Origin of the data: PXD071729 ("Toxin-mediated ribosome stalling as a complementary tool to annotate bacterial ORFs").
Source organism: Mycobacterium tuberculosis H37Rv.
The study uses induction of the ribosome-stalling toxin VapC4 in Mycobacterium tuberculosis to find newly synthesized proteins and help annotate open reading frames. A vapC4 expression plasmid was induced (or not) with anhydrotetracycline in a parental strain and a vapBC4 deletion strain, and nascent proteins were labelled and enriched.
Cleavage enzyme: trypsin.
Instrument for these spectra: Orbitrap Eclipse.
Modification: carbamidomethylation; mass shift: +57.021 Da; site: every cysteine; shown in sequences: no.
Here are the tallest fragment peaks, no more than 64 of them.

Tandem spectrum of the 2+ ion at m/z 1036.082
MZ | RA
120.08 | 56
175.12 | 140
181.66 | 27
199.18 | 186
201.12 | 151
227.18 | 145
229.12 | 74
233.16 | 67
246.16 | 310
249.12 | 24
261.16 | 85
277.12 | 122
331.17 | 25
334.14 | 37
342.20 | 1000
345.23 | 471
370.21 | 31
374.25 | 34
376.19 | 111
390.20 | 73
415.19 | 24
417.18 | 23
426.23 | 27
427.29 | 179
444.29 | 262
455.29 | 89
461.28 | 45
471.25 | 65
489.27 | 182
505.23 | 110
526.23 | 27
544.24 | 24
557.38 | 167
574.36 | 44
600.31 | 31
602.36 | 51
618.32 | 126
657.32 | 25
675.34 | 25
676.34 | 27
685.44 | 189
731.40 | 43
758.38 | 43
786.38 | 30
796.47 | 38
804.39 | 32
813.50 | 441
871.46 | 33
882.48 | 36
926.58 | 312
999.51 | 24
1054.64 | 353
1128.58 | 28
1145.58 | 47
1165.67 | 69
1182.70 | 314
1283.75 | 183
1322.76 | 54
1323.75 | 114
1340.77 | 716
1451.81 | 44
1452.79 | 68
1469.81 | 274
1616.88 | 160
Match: ILDIFEGTQQIQQLVVAR
Confidence in the match: confident, 99%
Chemical formula: C93H155N25O28
Calculated mass: 2070.1473 Da
Share of listed intensity explained: 92%
Cleavages seen: 16 of 17
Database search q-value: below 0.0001
Protein match: Probable acyl-CoA dehydrogenase FadE23 (fadE23, P95186)
Position in protein: 373-390
Order not fixed by the main ion series: none
Fragment matches: 120.08 [Imm-F] | 175.12 [y1] | 199.18 [a2] | 201.12 [internal LD-28] | 227.18 [b2] | 229.12 [internal LD] | 233.16 [internal IF-28] | 246.16 [y2] | 249.12 [internal FE-28] | 261.16 [internal IF] | 277.12 [internal FE] | 334.14 [internal FEG] | 342.20 [b3] | 345.23 [y3] | 370.21 [internal QQI] | 376.19 [internal DIF] | 390.20 [internal IFE] | 415.19 [internal GTQQ] | 427.29 [a4] | 444.29 [y4] | 455.29 [b4] | 489.27 [internal LDIF] | 505.23 [internal DIFE] | 557.38 [y5] | 574.36 [a5] | 602.36 [b5] | 685.44 [y6] | 731.40 [b6] | 796.47 [y7-17] | 813.50 [y7] | 871.46 [b8-18] | 926.58 [y8] | 999.51 [b9-18] | 1054.64 [y9] | 1145.58 [b10] | 1165.67 [y10-17] | 1182.70 [y10] | 1283.75 [y11] | 1322.76 [y12-18] | 1323.75 [y12-17] | 1340.77 [y12] | 1451.81 [y13-18] | 1452.79 [y13-17] | 1469.81 [y13] | 1616.88 [y14]